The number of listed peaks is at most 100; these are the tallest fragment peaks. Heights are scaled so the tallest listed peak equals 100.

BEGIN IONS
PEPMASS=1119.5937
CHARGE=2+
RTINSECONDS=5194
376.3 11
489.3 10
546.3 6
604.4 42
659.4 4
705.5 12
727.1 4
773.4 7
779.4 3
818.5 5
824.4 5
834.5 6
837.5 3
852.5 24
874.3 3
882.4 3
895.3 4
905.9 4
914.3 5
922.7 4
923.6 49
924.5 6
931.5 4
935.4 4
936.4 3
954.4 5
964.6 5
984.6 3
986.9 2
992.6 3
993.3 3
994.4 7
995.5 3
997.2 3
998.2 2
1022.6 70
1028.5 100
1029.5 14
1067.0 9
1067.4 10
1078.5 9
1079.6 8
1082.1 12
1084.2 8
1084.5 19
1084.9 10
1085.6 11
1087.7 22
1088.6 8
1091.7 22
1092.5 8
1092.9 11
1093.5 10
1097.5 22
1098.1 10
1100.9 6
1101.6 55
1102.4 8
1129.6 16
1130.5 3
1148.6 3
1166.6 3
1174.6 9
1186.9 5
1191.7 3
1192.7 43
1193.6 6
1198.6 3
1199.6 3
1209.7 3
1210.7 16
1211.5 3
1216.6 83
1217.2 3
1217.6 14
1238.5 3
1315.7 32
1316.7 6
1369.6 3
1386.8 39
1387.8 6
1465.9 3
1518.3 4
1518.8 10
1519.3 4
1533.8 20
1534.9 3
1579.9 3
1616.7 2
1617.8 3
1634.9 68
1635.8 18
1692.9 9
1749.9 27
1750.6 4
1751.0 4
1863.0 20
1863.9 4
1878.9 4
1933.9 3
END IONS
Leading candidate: (+304.21)-AIDTFAVSTPGTNIWAGRG
Probability: 99%
Mass error: -1.6 ppm
Species: Streptomyces formicae
Precursor neutral mass: 2237.173 Da
Order not fixed by the main ion series: A16-R18
Peak annotations:
y5	546.3
y6	659.4
y7	773.4
y8	874.3
y9	931.5
y10	1028.5
y11	1129.6
y12	1216.6
y13	1315.7
y14	1386.8
y15	1533.8
y16	1634.9
y17	1749.9
y18	1863.0
b1	376.3
b2	489.3
b3	604.4
b4	705.5
b5	852.5
b6	923.6
b7	1022.6
b9	1210.7
b12	1465.9
b13	1579.9
b14	1692.9
b15	1878.9
b18++	1082.1
y12-H2O	1198.6
y12-NH3	1199.6
y14-NH3	1369.6
y16-NH3	1617.8
b5-H2O	834.5
b8-H2O	1091.7
b9-H2O	1192.7
a5	824.4
b6 isotope	924.5
y10 isotope	1029.5
b8-H2O isotope	1092.5
y11 isotope	1130.5
b9-H2O isotope	1193.6
b9 isotope	1211.5
y13 isotope	1316.7
y14 isotope	1387.8
y15 isotope	1534.9
y16 isotope	1635.8
y18 isotope	1863.9

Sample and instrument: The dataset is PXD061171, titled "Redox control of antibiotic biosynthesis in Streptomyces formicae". The material is from Streptomyces formicae. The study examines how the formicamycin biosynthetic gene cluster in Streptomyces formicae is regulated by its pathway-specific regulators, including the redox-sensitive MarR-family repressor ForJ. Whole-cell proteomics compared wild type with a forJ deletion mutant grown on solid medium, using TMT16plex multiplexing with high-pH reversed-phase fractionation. Experimental condition: material: whole-cell biomass; medium: SFM agar; time: 5 days growth. Digested with trypsin. Setup: Orbitrap Eclipse, CID. Fragment m/z values are accurate only to about 0.5.